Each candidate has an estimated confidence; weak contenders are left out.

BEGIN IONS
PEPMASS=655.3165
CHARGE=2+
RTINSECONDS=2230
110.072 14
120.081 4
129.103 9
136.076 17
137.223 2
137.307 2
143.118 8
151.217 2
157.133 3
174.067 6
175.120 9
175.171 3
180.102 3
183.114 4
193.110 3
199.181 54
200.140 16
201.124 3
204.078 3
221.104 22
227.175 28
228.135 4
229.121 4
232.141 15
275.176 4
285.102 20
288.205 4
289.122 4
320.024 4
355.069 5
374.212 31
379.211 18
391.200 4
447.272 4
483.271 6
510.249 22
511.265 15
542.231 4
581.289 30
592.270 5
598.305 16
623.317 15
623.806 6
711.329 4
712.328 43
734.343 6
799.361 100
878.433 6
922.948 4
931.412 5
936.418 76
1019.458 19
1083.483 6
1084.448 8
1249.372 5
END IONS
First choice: LIM[+15.9949]HSMAMFGR
ID confidence: 0.99
Other possibilities: none
Modified residues: oxidation on M3; Chemical formula: C56H92N16O14S3; Precursor mass error: +3.3 ppm; Explained intensity: 74%; From protein: Membrane-associated transporter protein (SLC45A2, Q9UMX9); Position in protein: 35-45; Taxon: Homo sapiens; Stretches of unproven order: none
Assignments: 110.072 imm. H; 120.081 imm. F; 175.120 y1; 199.181 a2; 227.175 b2; 232.141 y2; 285.102 internal-M[+15.9949]H; 374.212 b3; 379.211 y3; 447.272 b4-CH4SO; 510.249 y4; 511.265 b4; 542.231 y9++; 581.289 y5; 598.305 b5; 623.317 parent-CH4SO++; 711.329 b6-H2O; 712.328 y6; 799.361 y7; 931.412 b8; 936.418 y8; 1019.458 y9-CH4SO

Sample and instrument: Origin (species): Homo sapiens. Proteolysis was carried out with trypsin. The technique used to fragment the peptides was HCD.